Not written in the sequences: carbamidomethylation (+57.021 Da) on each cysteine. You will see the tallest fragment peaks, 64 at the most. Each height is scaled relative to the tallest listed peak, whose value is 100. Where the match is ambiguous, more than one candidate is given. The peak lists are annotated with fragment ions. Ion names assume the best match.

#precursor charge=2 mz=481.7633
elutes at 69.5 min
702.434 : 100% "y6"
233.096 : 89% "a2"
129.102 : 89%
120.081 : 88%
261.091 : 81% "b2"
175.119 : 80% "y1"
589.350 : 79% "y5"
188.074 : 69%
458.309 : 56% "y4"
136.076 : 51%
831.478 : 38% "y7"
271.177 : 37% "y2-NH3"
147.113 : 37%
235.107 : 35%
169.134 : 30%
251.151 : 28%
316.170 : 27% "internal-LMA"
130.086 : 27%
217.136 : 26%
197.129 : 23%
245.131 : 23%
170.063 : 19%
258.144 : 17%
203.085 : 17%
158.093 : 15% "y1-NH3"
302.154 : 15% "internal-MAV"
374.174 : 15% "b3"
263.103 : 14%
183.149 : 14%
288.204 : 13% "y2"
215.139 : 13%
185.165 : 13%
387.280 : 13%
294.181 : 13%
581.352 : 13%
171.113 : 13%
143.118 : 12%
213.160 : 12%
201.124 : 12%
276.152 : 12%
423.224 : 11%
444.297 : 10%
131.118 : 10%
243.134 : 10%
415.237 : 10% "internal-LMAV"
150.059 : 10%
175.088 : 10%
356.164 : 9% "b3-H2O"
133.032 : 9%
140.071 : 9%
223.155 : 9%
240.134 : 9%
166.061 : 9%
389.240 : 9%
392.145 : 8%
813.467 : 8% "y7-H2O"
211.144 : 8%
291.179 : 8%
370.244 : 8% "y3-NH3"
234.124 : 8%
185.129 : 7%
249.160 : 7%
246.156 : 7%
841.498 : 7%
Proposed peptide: MELMAVIR
Certainty: very high
Modifications: none
Monoisotopic mass: 961.5089 Da
Error: +3.3 ppm
Species: Treponema denticola
Precursor neutral mass: 961.512 Da
Order not fixed by the main ion series: A5-V6

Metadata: Species: Treponema denticola ATCC 35405. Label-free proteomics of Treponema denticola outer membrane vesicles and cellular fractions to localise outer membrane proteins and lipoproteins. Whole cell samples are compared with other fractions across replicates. Sample details: strain: ATCC 35405. Cleaved with trypsin. Precursors were fragmented using HCD; instrument: Q Exactive.